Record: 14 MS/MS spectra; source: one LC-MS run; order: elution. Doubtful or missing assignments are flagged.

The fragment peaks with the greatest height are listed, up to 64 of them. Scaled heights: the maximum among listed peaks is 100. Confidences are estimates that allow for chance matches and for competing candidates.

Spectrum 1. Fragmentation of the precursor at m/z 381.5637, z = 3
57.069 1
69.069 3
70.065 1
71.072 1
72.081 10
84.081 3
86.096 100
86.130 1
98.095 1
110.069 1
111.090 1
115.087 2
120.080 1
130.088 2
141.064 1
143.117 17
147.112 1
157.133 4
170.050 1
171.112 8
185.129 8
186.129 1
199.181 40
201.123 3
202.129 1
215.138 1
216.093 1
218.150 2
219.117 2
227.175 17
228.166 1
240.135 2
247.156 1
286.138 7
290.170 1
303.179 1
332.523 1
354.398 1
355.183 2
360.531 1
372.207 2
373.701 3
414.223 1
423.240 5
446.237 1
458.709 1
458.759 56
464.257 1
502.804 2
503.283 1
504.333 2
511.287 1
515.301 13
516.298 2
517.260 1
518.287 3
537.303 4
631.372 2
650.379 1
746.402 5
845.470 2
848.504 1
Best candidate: IIAVDINK(me)DK - 70%; or IIAVDINKD(me)K - 15%
The peaks do not settle the modification site.
Fragment annotation (top candidate): Imm-V = 72.08; Imm-K-17 = 84.08; Imm-L/I = 86.10; y1-17 = 130.09; internal-AV-28 = 143.12; y1 = 147.11; internal-IA-28 = 157.13; internal-AV = 171.11; internal-IA = 185.13; a2 = 199.18; b2 = 227.18; internal-AVD = 286.14; y6^2 = 373.70; y7^2 = 423.24; y8^2 = 458.76; y9^2 = 515.30; y4 = 518.29; y5 = 631.37; y6 = 746.40; y7 = 845.47

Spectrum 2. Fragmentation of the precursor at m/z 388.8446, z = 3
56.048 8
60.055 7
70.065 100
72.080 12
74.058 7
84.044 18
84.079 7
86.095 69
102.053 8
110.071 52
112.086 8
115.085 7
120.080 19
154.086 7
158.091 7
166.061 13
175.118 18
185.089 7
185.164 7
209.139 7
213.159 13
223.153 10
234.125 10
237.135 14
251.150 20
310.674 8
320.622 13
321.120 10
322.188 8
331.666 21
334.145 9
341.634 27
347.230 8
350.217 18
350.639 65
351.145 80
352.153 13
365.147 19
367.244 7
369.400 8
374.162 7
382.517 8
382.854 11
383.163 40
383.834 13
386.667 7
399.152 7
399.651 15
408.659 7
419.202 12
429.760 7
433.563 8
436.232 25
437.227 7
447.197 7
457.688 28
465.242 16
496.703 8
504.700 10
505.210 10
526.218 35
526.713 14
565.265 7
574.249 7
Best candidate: LHVDPENFR plus a potassium ion in place of a proton (+37.956 Da), site not determined - 90%
Fragment annotation: Imm-P = 70.07; Imm-V = 72.08; Imm-E-18 = 84.04; Imm-L/I = 86.10; Imm-E = 102.05; Imm-H = 110.07; Imm-R-17 = 112.09; Imm-F = 120.08; y1-17 = 158.09; y1 = 175.12; internal-HV-28 = 209.14; a2 = 223.15; internal-HV = 237.14; b2 = 251.15; y2 = 322.19; y5^2 = 331.67; b3 = 350.22; y8^3 = 351.15; b6^2 = 365.15; precursor-17^3 = 383.16; y6-18^2 = 399.15; y6-17^2 = 399.65; y3-17 = 419.20; y3 = 436.23; y7^2 = 457.69; y8^2 = 526.22; y4 = 565.27

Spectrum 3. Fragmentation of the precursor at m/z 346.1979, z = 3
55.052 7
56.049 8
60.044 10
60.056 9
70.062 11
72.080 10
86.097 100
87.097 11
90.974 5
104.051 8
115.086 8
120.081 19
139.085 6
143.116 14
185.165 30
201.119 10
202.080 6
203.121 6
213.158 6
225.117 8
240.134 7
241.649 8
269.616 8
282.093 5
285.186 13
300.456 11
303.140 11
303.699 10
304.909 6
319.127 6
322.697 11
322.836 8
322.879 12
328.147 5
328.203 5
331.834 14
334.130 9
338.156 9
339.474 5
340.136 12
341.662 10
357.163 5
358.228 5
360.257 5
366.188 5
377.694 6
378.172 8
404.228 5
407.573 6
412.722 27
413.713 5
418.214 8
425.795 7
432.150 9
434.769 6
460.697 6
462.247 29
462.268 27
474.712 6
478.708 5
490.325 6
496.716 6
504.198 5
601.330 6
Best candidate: none found

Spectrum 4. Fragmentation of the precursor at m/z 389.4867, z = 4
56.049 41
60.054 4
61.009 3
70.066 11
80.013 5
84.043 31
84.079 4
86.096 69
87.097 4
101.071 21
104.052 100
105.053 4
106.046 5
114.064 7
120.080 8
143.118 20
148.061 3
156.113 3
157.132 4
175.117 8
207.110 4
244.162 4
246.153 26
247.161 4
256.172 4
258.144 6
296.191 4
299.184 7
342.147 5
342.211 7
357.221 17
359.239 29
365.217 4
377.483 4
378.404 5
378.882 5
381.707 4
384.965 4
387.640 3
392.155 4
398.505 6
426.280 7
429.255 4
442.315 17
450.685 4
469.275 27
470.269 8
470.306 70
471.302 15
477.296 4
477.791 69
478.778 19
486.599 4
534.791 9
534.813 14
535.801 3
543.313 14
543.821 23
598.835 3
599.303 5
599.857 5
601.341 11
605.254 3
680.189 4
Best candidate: none found

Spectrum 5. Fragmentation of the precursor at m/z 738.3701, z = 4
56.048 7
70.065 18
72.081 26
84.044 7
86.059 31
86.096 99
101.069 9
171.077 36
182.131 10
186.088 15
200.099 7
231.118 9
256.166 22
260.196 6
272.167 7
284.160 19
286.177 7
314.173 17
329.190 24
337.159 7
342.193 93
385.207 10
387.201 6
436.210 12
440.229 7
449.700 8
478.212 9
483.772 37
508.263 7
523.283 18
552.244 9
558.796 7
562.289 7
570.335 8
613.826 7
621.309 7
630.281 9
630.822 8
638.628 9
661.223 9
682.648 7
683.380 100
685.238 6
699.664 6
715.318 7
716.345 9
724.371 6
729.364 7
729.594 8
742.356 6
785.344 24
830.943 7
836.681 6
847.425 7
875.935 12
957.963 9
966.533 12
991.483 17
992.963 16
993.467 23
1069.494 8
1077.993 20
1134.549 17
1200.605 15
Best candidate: GPTGPIGPP(ox)GPAGQP(ox)GDKGEGGAP(ox)GLP(ox)GIAGPR - 35%
Fragment annotation: Imm-P = 70.07; Imm-E-18 = 84.04; Imm-L/I = 86.10; Imm-Q = 101.07; internal-P(ox)G = 171.08; internal-GQ = 186.09; y2 = 272.17; internal-P(ox)GL = 284.16; y3 = 329.19; y7^2 = 342.19; y10^2 = 483.77; b6 = 523.28; b7-18 = 562.29; y6 = 570.34; y7 = 683.38; y16-18^2 = 724.37; b10 = 847.43; y19^2 = 875.94; y10 = 966.53; b23^2 = 992.96; b23^2 isotope = 993.47; b25-17^2 = 1069.49; b25^2 = 1077.99; b26^2 = 1134.55; b14 = 1200.61

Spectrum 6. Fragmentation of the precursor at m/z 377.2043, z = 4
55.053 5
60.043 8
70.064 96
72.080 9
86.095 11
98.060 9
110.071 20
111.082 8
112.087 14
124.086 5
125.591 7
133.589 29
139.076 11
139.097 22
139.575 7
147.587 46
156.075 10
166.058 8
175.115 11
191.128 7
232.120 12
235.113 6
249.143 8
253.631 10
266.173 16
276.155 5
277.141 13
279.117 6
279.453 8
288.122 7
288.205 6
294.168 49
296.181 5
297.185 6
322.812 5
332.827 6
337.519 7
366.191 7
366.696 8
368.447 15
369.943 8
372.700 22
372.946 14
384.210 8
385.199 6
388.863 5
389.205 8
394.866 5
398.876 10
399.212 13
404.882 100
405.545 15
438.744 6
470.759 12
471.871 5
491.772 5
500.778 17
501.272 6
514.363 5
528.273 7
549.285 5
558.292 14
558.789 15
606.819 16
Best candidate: no reliable match

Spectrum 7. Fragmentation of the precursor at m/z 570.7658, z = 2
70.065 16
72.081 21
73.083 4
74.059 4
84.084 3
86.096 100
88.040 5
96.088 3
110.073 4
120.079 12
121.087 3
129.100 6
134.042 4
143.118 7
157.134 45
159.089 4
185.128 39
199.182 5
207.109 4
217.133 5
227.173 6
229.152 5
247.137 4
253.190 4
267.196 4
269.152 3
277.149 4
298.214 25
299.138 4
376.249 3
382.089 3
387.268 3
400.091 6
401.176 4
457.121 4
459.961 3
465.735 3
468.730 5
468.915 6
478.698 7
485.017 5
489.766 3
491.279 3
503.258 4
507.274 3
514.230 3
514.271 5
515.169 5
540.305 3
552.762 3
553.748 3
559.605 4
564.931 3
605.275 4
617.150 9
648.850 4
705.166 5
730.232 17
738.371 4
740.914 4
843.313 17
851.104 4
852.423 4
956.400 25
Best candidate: ALLLLC(cam)GEDD with a sodium ion in place of a proton (+21.982 Da) (unlocalised) - 90%
Fragment annotation: Imm-L/I = 86.10; Imm-D = 88.04; a2 = 157.13; b2 = 185.13; b3 = 298.21; y3-18 = 382.09; y3 = 400.09; y4 = 457.12; y5 = 617.15; y6 = 730.23; y7 = 843.31; y8 = 956.40

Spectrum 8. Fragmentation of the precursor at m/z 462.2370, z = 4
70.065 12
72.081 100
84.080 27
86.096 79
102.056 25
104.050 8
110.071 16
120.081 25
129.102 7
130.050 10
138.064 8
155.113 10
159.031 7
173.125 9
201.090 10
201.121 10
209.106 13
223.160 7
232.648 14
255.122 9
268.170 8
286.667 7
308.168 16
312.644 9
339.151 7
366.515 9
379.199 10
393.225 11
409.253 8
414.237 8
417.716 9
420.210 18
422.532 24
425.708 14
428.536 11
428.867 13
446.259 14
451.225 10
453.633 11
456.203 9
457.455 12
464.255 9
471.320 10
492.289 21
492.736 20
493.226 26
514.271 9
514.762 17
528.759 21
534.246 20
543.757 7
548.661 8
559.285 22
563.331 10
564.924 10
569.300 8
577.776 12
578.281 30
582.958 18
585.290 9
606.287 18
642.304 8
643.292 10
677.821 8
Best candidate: none found

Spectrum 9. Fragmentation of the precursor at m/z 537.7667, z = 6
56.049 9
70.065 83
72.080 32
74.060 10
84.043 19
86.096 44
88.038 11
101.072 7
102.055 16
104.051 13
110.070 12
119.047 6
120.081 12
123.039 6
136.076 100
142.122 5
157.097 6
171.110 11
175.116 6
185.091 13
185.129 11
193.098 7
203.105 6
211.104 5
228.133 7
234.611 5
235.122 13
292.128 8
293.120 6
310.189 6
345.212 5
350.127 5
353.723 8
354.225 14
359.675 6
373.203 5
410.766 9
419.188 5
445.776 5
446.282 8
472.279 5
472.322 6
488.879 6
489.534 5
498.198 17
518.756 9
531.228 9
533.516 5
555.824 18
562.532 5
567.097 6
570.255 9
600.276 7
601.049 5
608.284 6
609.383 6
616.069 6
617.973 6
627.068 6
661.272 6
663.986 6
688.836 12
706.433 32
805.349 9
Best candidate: TTGIVMDSGDGVTHTVPIYEGYALPHAILR with a calcium ion in place of two protons (+37.947 Da) (unlocalised) - 40%
Fragment annotation: Imm-P = 70.07; Imm-V = 72.08; a1 = 74.06; Imm-E-18 = 84.04; Imm-L/I = 86.10; Imm-D = 88.04; Imm-E = 102.06; Imm-M = 104.05; Imm-H = 110.07; Imm-Y = 136.08; internal-GV = 157.10; y1 = 175.12; b2-18 = 185.09; internal-AL = 185.13; b2 = 203.11; internal-GYA = 292.13; y6-17^2 = 345.21; y6^2 = 353.72; b4 = 373.20; y8^2 = 445.78; b5 = 472.28; y4 = 472.32; y10^2 = 555.82; y5 = 609.38; y6 = 706.43; b16^2 = 805.35

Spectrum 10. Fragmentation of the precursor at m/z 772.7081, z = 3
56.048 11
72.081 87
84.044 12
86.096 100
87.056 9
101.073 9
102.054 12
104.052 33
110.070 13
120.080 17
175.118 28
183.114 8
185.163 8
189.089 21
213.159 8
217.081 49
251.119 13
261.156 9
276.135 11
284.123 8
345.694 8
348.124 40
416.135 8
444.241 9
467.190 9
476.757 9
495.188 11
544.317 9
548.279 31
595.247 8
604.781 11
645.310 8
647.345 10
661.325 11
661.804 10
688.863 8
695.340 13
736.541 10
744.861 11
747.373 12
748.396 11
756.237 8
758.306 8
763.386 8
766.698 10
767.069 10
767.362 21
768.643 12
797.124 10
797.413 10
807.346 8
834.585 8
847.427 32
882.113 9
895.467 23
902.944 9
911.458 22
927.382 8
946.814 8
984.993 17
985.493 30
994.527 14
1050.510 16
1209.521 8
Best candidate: none found

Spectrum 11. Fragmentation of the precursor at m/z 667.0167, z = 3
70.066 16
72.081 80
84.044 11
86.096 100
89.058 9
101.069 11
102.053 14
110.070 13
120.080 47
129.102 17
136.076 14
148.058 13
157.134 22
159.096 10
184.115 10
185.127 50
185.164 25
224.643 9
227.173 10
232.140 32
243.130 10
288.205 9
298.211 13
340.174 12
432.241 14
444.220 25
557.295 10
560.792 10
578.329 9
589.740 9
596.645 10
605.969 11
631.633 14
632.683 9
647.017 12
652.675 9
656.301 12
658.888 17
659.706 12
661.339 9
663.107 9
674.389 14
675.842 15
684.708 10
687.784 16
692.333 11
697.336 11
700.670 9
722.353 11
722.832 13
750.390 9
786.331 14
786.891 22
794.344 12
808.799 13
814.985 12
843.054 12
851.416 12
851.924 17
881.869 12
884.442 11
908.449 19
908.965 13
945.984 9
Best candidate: LALETTVLVESYTLPDGR plus a sodium ion in place of a proton (+21.982 Da), site not determined - 40%
Fragment annotation: Imm-P = 70.07; Imm-V = 72.08; Imm-E-18 = 84.04; Imm-L/I = 86.10; Imm-E = 102.05; Imm-Y = 136.08; a2 = 157.13; b2 = 185.13; y2 = 232.14; b3 = 298.21; y4 = 444.22; y5 = 557.30; precursor-17^3 = 661.34; b7 = 750.39; y15^2 = 851.42; y15^2 isotope = 851.92; y8 = 908.45

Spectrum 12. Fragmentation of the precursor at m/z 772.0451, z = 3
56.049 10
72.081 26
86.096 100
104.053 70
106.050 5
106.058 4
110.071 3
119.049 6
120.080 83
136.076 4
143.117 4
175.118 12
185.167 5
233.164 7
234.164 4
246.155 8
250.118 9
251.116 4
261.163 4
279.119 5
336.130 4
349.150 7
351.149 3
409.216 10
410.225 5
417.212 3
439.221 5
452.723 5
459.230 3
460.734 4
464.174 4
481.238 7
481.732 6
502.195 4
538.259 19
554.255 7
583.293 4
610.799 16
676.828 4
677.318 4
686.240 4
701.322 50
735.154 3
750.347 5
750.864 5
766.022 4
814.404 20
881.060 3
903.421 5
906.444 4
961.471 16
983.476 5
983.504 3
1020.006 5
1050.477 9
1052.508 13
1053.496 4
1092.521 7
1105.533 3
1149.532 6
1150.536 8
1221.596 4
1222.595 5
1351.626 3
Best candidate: unidentified

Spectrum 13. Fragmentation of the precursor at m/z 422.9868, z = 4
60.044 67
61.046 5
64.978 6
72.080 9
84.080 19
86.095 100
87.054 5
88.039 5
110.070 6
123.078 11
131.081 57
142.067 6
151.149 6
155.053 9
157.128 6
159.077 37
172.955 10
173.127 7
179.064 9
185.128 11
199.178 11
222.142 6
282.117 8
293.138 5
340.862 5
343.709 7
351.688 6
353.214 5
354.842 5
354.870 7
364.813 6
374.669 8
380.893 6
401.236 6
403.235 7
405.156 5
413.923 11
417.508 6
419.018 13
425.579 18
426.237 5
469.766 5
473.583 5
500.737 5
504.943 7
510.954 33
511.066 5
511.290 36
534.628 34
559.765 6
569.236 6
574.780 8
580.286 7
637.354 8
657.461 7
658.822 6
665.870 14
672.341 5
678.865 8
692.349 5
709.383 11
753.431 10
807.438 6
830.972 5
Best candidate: no confident match

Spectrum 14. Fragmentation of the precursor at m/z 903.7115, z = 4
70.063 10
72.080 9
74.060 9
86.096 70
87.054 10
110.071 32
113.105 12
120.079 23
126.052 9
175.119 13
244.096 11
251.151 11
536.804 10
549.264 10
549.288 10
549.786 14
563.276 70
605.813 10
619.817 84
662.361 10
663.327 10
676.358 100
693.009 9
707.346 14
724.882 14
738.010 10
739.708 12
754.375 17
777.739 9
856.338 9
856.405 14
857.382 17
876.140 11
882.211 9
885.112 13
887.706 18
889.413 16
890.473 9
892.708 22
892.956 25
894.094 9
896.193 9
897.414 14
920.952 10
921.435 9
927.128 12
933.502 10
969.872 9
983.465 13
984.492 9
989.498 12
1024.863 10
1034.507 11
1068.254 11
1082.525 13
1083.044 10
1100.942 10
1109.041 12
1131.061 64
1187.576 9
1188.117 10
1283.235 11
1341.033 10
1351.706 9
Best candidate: SGNTFRPEVHLLPPPSEELALNELVTLTC(cam)LAR, carrying a potassium ion in place of a proton (+37.956 Da) at an undetermined site - 40%
Fragment annotation: Imm-P = 70.06; Imm-V = 72.08; Imm-T = 74.06; Imm-L/I = 86.10; Imm-N = 87.05; Imm-H = 110.07; Imm-F = 120.08; y1 = 175.12; internal-HL = 251.15; b10^2 = 563.28; b11^2 = 619.82; b6 = 663.33; b12^2 = 676.36; b13^2 = 724.88; b8 = 889.41; y8 = 933.50; y19^2 = 1082.53; y20^2 = 1131.06; b12 = 1351.71

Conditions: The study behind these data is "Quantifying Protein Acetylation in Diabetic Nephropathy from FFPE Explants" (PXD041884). Origin (species): Homo sapiens. Sample conditions: material: kidney explant tissue (formalin-fixed paraffin-embedded); clinical group: diabetic kidney disease. The proteins were cleaved with trypsin. Instrument: 6550 iFunnel Q-TOF LC/MS; fragmentation: CID.